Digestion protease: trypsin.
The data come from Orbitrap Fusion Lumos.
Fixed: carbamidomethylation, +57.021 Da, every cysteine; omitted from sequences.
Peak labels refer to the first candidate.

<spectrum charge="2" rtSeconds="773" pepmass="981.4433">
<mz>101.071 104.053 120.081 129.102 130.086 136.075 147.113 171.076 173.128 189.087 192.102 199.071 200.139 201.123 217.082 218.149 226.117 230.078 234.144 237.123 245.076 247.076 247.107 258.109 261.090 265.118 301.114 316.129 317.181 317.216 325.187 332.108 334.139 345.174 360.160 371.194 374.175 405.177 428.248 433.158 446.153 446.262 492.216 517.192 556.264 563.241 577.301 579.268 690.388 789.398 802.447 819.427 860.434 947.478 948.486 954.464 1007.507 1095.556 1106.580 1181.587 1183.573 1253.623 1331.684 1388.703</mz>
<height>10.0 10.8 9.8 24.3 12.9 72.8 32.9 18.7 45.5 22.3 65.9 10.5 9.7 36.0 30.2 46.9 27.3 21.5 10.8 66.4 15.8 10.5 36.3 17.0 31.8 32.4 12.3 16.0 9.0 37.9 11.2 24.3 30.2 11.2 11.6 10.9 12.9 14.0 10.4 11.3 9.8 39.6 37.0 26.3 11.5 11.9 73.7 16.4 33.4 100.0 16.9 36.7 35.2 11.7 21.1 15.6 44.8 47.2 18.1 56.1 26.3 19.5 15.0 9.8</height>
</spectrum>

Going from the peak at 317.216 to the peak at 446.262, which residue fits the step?
That is a gap of 129.046, so it matches glutamate (E) (residue mass 129.043).

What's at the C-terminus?
The residue is lysine (K).

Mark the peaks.
147.113 y(1)
218.149 y(2)
317.216 y(3)
446.262 y(4)
577.301 y(5)
690.388 y(6)
819.427 y(7)
947.478 y(8)
1181.587 y(10)
265.118 b(2)
129.102 y(1)-H2O
130.086 y(1)-NH3
200.139 y(2)-H2O
201.123 y(2)-NH3
428.248 y(4)-H2O
247.107 b(2)-H2O
334.139 b(3)-H2O
237.123 a(2)
171.076 int. TS-H2O
189.087 int. TS
199.071 int. SE-H2O
217.082 int. SE
230.078 int. DN
245.076 int. ED
258.109 int. QE
261.090 int. ME
301.114 int. DNA
332.108 int. SED
360.160 int. MEV
371.194 int. QEI
374.175 int. EIM
405.177 int. FQE
433.158 int. TSED
446.153 int. SEDN
101.071 Q immonium
104.053 M immonium
120.081 F immonium
136.075 Y immonium

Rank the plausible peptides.
YTSEDNASFQEIMEVAK
Certainty: 0.99

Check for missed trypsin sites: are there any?
The peptide contains none.